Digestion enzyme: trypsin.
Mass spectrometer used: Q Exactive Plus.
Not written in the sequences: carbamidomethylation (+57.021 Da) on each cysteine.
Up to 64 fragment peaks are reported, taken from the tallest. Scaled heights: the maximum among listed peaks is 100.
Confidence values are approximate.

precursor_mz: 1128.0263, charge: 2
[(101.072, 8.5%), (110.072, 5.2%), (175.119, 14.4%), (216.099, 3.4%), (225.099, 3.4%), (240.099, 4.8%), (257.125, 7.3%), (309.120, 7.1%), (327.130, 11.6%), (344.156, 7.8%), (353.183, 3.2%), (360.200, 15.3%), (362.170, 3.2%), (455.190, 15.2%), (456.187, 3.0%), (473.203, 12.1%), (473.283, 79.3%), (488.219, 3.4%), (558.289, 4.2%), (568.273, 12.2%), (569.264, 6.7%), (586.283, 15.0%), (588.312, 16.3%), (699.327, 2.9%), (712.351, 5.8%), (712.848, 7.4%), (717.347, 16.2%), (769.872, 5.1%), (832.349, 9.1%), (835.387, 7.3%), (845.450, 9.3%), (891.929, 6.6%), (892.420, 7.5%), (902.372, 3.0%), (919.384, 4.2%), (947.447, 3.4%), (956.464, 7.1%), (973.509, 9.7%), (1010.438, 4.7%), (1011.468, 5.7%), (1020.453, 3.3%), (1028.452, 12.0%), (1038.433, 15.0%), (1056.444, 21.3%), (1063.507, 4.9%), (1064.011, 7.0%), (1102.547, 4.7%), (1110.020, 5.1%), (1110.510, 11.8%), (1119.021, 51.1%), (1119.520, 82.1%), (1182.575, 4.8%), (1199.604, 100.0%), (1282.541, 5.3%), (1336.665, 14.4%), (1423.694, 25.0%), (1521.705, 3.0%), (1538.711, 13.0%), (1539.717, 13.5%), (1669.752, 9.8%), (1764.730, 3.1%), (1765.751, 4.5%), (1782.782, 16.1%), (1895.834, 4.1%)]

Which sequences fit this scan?
ESQQLMDSHPEQKEDIGQR
Match probability: 0.99
Other possibilities: nothing close

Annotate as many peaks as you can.
101.07: Imm-Q
110.07: Imm-H
175.12: y1
216.10: internal-SQ
225.10: internal-SH
257.13: internal-QQ
327.13: b3-H2O
344.16: internal-SQQ
360.20: y3
455.19: b4-H2O
473.20: b4
473.28: y4
488.22: internal-QLMD
558.29: a5
568.27: b5-H2O
569.26: b5-NH3
586.28: b5
588.31: y5
712.35: y12²⁺
712.85: y12²⁺ iso1
717.35: y6
769.87: y13²⁺
832.35: b7
835.39: y14²⁺
845.45: y7
891.93: y15²⁺
919.38: b8
947.45: y16-NH3²⁺
973.51: y8
1011.47: y17-NH3²⁺
1028.45: a9
1038.43: b9-H2O
1056.44: b9
1063.51: y18²⁺
1064.01: y18²⁺ iso1
1102.55: y9
1119.02: precursor-H2O²⁺
1119.52: precursor-NH3²⁺
1182.58: y10-NH3
1199.60: y10
1282.54: b11
1336.67: y11
1423.69: y12
1521.71: y13-NH3
1669.75: y14
1765.75: b15-NH3
1782.78: b15
1895.83: b16

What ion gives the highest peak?
m/z 1199.604 = y10; the last 10 residues (PEQKEDIGQR), charge 1+.